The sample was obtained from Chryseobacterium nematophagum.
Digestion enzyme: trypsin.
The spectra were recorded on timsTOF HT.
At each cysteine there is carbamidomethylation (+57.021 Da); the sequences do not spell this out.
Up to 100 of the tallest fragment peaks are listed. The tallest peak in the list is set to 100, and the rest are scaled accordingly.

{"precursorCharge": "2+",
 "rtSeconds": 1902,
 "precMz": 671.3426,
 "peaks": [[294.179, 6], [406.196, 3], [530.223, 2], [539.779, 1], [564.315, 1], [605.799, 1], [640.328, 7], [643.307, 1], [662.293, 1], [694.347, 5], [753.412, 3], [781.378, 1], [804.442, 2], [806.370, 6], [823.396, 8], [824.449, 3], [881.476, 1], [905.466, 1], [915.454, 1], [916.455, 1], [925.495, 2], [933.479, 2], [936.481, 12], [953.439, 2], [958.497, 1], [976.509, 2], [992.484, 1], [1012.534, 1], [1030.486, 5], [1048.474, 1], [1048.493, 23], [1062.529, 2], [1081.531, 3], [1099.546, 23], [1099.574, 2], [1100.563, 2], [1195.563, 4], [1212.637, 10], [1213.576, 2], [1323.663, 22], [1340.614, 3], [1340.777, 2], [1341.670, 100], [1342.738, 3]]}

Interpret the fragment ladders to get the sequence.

The precursor sits at m/z 671.3426 with charge 2+, so the neutral mass is 1340.671 Da.

The y ions, taken from the C-terminus, build up from water plus a proton (19.018):
y2 294.179: +275.161 = a gap, perhaps F + K
y? 694.347: +400.168 = a gap, not read here
y? 823.396: +129.049 = E
y? 936.481: +113.085 = L/I
y? 1099.546: +163.065 = Y
y? 1212.637: +113.091 = L/I
Beyond the last y ion, up to the whole peptide (MH+): 129.04 = E

b series, reading in from the N-terminus, initial value a proton (1.007):
b? 406.196: +405.189 = a gap, not read here
b? 933.479: +527.283 = a gap, not read here
b? 1048.493: +115.014 = D
b? 1195.563: +147.070 = F
From the last b ion to the whole peptide (MH+, less water): 128.10 = K

From b 933.479, y 694.347 and the neutral mass: 285.14 = a gap, perhaps E + R, or V + W

These singly charged ions give only part of the sequence: ELYLE<gap 285.14>DFK. Each L may be isoleucine.

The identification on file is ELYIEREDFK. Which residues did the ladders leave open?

Gap 285.14 -> RE (285.144)
The peptide's calculated mass is 1340.661 Da.

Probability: 99%
Assignments: y2+ = 294.18; y5+ = 694.35; y6+ = 823.40; y7+ = 936.48; y8+ = 1099.55; y9+ = 1212.64; b3+ = 406.20; b7+ = 933.48; b8+ = 1048.49; b9+ = 1195.56; y6-NH3+ = 806.37; y8-H2O+ = 1081.53; b7-H2O+ = 915.45; b7-NH3+ = 916.46; b8-H2O+ = 1030.49; prec+ = 1341.67; internal ERED = 530.22
Likely also present: IESSTAISTFSAK (2+), giving y6+ = 640.33; y7+ = 753.41; y8+ = 824.45; y9+ = 925.50; y10+ = 1012.53